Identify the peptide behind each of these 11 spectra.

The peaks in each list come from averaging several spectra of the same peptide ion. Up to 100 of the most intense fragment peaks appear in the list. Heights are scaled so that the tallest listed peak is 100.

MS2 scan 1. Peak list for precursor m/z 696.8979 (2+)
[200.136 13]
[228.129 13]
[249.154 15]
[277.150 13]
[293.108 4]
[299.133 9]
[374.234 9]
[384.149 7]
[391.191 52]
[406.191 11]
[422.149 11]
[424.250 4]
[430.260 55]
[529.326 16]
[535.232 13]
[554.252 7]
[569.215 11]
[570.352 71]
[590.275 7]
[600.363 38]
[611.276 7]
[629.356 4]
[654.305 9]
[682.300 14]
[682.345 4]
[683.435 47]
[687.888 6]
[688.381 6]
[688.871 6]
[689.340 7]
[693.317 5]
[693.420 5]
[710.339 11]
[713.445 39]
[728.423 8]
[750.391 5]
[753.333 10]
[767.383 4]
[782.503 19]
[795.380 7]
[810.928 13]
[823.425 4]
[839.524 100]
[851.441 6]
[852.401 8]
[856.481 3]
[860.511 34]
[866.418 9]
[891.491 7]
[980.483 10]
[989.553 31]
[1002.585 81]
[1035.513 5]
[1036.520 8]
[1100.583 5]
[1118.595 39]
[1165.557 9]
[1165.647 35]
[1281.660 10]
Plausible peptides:
- NLYYGVLPVVQK (prob. 99%)
Peak identities: 200.136 (a2), 228.129 (b2), 249.154 (internal LY-CO), 277.150 (internal LY), 374.234 (y3), 384.149 (internal YYG), 391.191 (b3), 424.250 (internal PVVQ), 554.252 (b4), 570.352 (y5), 611.276 (b5), 682.345 (a6), 683.435 (y6), 687.888 (p-H2O++), 688.381 (p-NH3++), 688.871 (p-NH3++ isotope), 693.317 (b6-NH3), 710.339 (b6), 782.503 (y7), 823.425 (b7), 839.524 (y8), 1002.585 (y9), 1118.595 (b10), 1165.647 (y10)

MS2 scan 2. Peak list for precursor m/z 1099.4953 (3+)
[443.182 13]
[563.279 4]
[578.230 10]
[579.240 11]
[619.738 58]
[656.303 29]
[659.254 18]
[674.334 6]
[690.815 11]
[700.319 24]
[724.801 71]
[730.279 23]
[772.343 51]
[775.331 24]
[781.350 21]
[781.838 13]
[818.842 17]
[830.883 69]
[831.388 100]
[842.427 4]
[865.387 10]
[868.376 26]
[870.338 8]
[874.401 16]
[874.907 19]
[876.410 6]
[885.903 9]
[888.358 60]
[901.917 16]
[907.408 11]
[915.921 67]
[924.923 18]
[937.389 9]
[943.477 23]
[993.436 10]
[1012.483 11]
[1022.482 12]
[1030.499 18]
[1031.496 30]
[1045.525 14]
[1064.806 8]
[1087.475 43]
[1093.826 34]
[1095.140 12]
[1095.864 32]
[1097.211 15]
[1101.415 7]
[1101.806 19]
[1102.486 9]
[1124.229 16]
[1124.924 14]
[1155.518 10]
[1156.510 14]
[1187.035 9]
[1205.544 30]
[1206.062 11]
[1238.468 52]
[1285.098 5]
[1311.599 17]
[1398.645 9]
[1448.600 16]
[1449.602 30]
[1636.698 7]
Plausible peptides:
- PGGGSSSEAGTPLGGVSYVSTPIPDDDAFDSGGDK (prob. 90%)
Peak identities: 443.182 (b6), 578.230 (y6), 619.738 (y12++), 659.254 (b8), 724.801 (y14++), 730.279 (b9), 775.331 (y15++), 818.842 (y16++), 868.376 (y17++), 870.338 (b11-H2O), 888.358 (b11), 993.436 (y19++), 1155.518 (b14), 1156.510 (y23++), 1238.468 (y12), 1311.599 (b16), 1398.645 (b17), 1448.600 (y14), 1636.698 (y16)

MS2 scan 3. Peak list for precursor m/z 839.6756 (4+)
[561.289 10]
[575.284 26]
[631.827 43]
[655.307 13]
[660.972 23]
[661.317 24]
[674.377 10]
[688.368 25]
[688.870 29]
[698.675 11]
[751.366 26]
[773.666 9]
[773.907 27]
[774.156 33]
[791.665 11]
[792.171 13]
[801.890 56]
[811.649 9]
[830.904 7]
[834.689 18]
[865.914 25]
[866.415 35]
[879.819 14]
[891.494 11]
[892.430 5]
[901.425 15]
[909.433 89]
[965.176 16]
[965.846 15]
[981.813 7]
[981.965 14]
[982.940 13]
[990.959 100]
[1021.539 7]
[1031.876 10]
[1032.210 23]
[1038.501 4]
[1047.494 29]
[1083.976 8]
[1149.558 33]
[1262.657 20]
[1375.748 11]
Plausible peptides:
- LTSLHPEIEELLYSQTENTEHKFVLNDR (prob. 90%)
Peak identities: 575.284 (b10++), 631.827 (b11++), 660.972 (y16+++), 661.317 (y16+++ isotope), 688.368 (b12++), 688.870 (b12++ isotope), 698.675 (y17+++), 751.366 (y12++), 801.890 (y13++), 865.914 (y14++), 866.415 (y14++ isotope), 891.494 (b8), 909.433 (y15++), 981.965 (y16-H2O++), 990.959 (y16++), 1038.501 (y17-H2O++), 1047.494 (y17++), 1149.558 (b10), 1262.657 (b11), 1375.748 (b12)

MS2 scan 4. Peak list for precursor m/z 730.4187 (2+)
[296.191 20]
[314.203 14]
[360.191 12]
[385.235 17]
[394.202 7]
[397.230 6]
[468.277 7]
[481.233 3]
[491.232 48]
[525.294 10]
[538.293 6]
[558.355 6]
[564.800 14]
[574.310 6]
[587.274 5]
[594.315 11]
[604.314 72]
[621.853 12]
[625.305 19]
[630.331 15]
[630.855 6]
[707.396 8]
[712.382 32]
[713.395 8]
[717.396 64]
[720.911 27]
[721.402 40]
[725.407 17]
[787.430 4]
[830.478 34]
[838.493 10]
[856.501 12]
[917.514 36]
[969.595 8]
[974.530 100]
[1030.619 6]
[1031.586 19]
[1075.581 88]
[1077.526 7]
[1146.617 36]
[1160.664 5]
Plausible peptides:
- LSLATGSLLLMQGR (prob. 99%)
Peak identities: 296.191 (b3-H2O), 314.203 (b3), 360.191 (y3), 385.235 (b4), 468.277 (b5-H2O), 491.232 (y4), 525.294 (b6-H2O), 538.293 (y10++), 564.800 (y11-H2O++), 604.314 (y5), 630.331 (b7), 717.396 (y6), 721.402 (p-H2O++), 725.407 (b8-H2O), 830.478 (y7), 838.493 (b9-H2O), 856.501 (b9), 917.514 (y8), 969.595 (b10), 974.530 (y9), 1075.581 (y10), 1146.617 (y11)

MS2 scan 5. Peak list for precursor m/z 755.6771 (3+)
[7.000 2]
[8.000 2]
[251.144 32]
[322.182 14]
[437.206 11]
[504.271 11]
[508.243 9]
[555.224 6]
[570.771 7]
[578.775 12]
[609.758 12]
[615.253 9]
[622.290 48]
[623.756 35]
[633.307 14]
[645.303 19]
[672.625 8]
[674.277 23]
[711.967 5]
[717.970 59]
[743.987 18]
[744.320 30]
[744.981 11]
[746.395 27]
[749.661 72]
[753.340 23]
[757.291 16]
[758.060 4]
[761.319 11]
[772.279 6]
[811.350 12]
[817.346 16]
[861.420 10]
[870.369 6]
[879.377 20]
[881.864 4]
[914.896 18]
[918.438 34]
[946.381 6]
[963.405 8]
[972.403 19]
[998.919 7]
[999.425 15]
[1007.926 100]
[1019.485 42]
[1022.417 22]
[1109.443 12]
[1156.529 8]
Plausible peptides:
- LHADAHDFDSHTGDLEEISR (prob. 99%)
Peak identities: 251.144 (b2), 322.182 (b3), 437.206 (b4), 504.271 (y4), 508.243 (b5), 555.224 (b10++), 578.775 (y10++), 622.290 (y11++), 623.756 (b11++), 633.307 (y5), 645.303 (b6), 674.277 (b12++), 717.970 (y19+++), 744.320 (y13-H2O++), 746.395 (y6), 749.661 (p-H2O+++), 753.340 (y13++), 861.420 (y7), 870.369 (y15-H2O++), 879.377 (y15++), 914.896 (y16++), 918.438 (y8), 963.405 (y17-H2O++), 972.403 (y17++), 998.919 (y18-H2O++), 999.425 (y18-NH3++), 1007.926 (y18++), 1019.485 (y9), 1022.417 (b9), 1109.443 (b10), 1156.529 (y10)

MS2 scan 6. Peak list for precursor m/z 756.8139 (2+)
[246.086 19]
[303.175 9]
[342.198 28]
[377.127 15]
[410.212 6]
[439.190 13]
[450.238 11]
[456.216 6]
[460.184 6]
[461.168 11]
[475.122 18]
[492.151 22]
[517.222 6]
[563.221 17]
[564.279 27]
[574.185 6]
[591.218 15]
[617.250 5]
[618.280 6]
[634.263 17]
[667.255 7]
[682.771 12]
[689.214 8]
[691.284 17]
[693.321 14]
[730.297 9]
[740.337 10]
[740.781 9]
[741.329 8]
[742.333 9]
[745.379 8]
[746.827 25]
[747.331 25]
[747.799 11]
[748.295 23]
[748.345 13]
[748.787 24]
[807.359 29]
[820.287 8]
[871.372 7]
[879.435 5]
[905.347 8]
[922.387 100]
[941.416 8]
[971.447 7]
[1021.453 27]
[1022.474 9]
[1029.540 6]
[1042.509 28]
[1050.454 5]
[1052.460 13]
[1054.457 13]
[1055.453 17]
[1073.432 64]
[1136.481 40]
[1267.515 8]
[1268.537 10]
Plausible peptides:
- MNMDVDNENFQR (prob. 99%)
Peak identities: 246.086 (b2), 303.175 (y2), 377.127 (b3), 450.238 (y3), 460.184 (internal NMDV), 461.168 (internal MDVD), 475.122 (b4-NH3), 492.151 (b4), 563.221 (a5), 564.279 (y4), 574.185 (b5-NH3), 591.218 (b5), 634.263 (y10++), 682.771 (y11-NH3++), 689.214 (b6-NH3), 691.284 (y11++), 693.321 (y5), 747.799 (p-H2O++), 748.295 (p-NH3++), 748.787 (p-NH3++ isotope), 807.359 (y6), 820.287 (b7), 922.387 (y7), 1021.453 (y8), 1136.481 (y9), 1267.515 (y10), 1268.537 (y10 isotope)

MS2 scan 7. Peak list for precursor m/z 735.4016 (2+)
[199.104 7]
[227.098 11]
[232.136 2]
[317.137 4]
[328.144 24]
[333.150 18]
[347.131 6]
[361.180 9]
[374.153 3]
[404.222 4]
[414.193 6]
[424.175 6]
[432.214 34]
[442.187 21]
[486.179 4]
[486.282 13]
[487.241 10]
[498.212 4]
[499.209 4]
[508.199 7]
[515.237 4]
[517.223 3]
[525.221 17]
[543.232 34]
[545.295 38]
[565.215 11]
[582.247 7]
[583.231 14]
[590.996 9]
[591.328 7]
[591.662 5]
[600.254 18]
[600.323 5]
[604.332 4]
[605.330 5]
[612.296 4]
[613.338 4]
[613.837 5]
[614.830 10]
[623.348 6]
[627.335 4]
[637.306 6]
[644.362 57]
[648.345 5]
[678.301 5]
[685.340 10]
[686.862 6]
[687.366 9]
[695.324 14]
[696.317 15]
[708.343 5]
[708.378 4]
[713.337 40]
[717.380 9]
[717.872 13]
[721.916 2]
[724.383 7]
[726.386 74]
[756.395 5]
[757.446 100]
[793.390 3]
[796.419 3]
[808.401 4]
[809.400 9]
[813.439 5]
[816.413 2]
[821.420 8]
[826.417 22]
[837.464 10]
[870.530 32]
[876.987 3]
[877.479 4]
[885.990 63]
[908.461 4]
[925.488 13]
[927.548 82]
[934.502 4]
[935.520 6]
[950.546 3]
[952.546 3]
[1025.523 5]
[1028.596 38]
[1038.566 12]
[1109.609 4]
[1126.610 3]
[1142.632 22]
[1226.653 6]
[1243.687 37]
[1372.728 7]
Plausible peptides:
- PETNTGIIVLAEGR (prob. 99%)
Peak identities: 199.104 (a2), 227.098 (b2), 232.136 (y2), 317.137 (internal TNT), 328.144 (b3), 361.180 (y3), 414.193 (a4), 424.175 (b4-H2O), 432.214 (y4), 442.187 (b4), 515.237 (a5), 525.221 (b5-H2O), 543.232 (b5), 545.295 (y5), 582.247 (b6-H2O), 583.231 (b6-NH3), 600.254 (b6), 613.338 (y12-H2O++), 613.837 (y12-NH3++), 627.335 (y6-NH3), 644.362 (y6), 685.340 (a7), 686.862 (y13++), 687.366 (y13++ isotope), 695.324 (b7-H2O), 696.317 (b7-NH3), 713.337 (b7), 726.386 (p-H2O++), 757.446 (y7), 808.401 (b8-H2O), 809.400 (b8-NH3), 826.417 (b8), 870.530 (y8), 908.461 (b9-NH3), 925.488 (b9), 927.548 (y9), 1028.596 (y10), 1038.566 (b10), 1109.609 (b11), 1142.632 (y11), 1226.653 (y12-NH3), 1243.687 (y12), 1372.728 (y13)

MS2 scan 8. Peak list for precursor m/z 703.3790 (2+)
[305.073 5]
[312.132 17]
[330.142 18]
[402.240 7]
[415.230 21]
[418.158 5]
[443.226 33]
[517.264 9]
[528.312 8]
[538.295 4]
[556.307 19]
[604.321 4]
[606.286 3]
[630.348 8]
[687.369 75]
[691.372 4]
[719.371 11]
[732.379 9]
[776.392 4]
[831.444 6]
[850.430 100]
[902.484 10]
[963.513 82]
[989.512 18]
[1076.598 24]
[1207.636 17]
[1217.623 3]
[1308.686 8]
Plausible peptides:
- PTMILYGIDNIR (prob. 99%)
Peak identities: 312.132 (b3-H2O), 330.142 (b3), 402.240 (y3), 415.230 (a4), 443.226 (b4), 517.264 (y4), 528.312 (a5), 538.295 (b5-H2O), 556.307 (b5), 604.321 (y10++), 630.348 (y5), 687.369 (y6), 691.372 (a6), 719.371 (b6), 776.392 (b7), 850.430 (y7), 963.513 (y8), 1076.598 (y9), 1207.636 (y10), 1308.686 (y11)

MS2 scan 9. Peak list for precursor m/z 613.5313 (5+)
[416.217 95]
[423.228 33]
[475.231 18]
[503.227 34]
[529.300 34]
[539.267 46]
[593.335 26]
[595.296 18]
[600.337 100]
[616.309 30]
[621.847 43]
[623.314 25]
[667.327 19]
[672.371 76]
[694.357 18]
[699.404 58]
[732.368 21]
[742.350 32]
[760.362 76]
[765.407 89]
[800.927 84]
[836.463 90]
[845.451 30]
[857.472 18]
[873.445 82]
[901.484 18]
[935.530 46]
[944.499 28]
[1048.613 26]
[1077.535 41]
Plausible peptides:
- LN(deam)HHLSGLFGVSSLAWTGHLVHVAIPGSR (prob. 99%)
Peak identities: 416.217 (y4), 475.231 (a4), 503.227 (b4), 529.300 (y5), 539.267 (b10++), 593.335 (y11++), 600.337 (y6), 616.309 (b5), 621.847 (y12++), 623.314 (b12-H2O++), 667.327 (b13-NH3++), 672.371 (y13++), 699.404 (y7), 732.368 (b14++), 742.350 (b7-H2O), 760.362 (b7), 765.407 (y14++), 800.927 (y15++), 836.463 (y8), 845.451 (a8), 857.472 (y16++), 873.445 (b8), 935.530 (y9), 944.499 (y18++), 1048.613 (y10), 1077.535 (b10)

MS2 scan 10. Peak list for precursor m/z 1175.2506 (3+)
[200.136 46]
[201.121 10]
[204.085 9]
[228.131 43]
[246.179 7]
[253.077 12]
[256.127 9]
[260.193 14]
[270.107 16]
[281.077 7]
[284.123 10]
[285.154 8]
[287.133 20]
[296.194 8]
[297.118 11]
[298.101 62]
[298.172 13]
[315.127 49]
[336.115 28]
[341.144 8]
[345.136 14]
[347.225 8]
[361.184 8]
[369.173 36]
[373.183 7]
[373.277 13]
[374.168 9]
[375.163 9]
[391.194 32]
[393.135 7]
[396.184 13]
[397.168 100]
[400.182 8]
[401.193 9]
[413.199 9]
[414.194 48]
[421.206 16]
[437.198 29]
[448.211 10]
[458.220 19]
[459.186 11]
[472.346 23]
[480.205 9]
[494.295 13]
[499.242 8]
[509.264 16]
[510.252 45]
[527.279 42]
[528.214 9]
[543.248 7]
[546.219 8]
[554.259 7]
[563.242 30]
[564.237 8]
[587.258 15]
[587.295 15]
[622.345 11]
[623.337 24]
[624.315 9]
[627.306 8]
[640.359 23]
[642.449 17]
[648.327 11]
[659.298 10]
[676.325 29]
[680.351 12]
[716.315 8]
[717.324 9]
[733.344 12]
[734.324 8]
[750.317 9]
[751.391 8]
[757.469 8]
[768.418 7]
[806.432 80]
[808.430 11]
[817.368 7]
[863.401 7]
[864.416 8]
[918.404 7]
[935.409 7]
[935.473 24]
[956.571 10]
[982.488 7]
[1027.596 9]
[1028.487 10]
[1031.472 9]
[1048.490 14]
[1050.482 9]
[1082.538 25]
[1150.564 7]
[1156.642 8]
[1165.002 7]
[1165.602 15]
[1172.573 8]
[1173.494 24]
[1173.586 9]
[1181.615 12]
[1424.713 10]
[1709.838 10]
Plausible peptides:
- NLYGDIGPDQVC(cam)TQEHQDLALEAAQDGIVLLK (prob. 90%)
Peak identities: 200.136 (a2), 228.131 (b2), 260.193 (y2), 270.107 (internal GPD), 315.127 (internal AQD), 336.115 (internal YGD), 341.144 (internal PDQ), 373.183 (b3-H2O), 373.277 (y3), 374.168 (b3-NH3), 391.194 (b3), 400.182 (internal EAAQ), 414.194 (internal QDGI), 448.211 (b4), 472.346 (y4), 546.219 (b5-NH3), 563.242 (b5), 564.237 (b5 isotope), 642.449 (y6), 648.327 (a6), 659.298 (b6-NH3), 676.325 (b6), 716.315 (b7-NH3), 733.344 (b7), 757.469 (y7), 956.571 (y9), 1027.596 (y10), 1156.642 (y11), 1424.713 (y26++)

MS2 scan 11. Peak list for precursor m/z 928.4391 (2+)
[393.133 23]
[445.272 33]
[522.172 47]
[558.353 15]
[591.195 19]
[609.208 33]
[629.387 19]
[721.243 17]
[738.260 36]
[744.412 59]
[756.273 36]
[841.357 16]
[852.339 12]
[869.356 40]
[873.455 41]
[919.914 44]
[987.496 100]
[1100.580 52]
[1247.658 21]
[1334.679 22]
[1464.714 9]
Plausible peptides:
- NYDESFINEN(deam)AINAIK (prob. 99%)
Peak identities: 393.133 (b3), 445.272 (y4), 522.172 (b4), 558.353 (y5), 591.195 (b5-H2O), 609.208 (b5), 629.387 (y6), 738.260 (b6-H2O), 744.412 (y7), 756.273 (b6), 841.357 (a7), 852.339 (b7-NH3), 869.356 (b7), 873.455 (y8), 919.914 (p-NH3++), 987.496 (y9), 1100.580 (y10), 1247.658 (y11), 1334.679 (y12)

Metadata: Species: Zea mays. Precursors were fragmented using CID.